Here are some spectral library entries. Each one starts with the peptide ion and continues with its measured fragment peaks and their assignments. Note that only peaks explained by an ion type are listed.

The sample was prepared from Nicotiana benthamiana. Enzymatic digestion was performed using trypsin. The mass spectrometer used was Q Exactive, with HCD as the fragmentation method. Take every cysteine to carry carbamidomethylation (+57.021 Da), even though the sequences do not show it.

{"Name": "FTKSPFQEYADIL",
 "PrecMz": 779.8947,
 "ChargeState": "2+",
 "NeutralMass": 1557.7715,
 "Mz": [221.128, 245.186, 249.123, 300.154, 350.133, 373.186, 464.248, 483.239, 502.226, 657.800, 708.367, 818.408, 836.431, 947.462, 965.474, 1128.531, 1199.586, 1314.601],
 "h": [22, 25, 22, 14, 34, 12, 17, 11, 13, 13, 14, 12, 22, 34, 48, 14, 15, 100],
 "ann": ["a(2)", "y(2)", "b(2)", "internal-ADI", "internal-YAD", "internal-PFQ", "b(4)", "b(8)^2", "internal-PFQE", "b(11)^2", "b(6)", "b(7)-18", "b(7)", "b(8)-18", "b(8)", "b(9)", "b(10)", "b(11)"]}
Confidence: 99%

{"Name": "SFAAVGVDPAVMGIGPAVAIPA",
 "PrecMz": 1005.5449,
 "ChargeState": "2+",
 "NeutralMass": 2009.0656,
 "Mz": [169.096, 187.107, 226.118, 228.133, 235.106, 242.149, 268.164, 306.144, 339.202, 359.171, 377.180, 476.250, 515.257, 533.274, 569.306, 614.322, 632.337, 897.440, 915.448, 996.514, 1014.517, 1145.557, 1202.586, 1315.662, 1316.666, 1372.685],
 "h": [9, 100, 10, 10, 7, 7, 10, 20, 8, 10, 28, 15, 10, 12, 8, 11, 19, 10, 7, 6, 10, 7, 11, 8, 11, 11],
 "ann": ["y(2)-18", "y(2)", "internal-GPA", "internal-AVG", "b(2)", "internal-AAV", "internal-PAV", "b(3)", "internal-IGPA", "b(4)-18", "b(4)", "b(5)", "b(6)-18", "b(6)", "internal-PAVMGI", "b(7)-18", "b(7)", "b(10)-18", "b(10)", "b(11)-18", "b(11)", "b(12)", "b(13)", "b(14)", "b(14)+i", "b(15)"]}
Confidence: 99%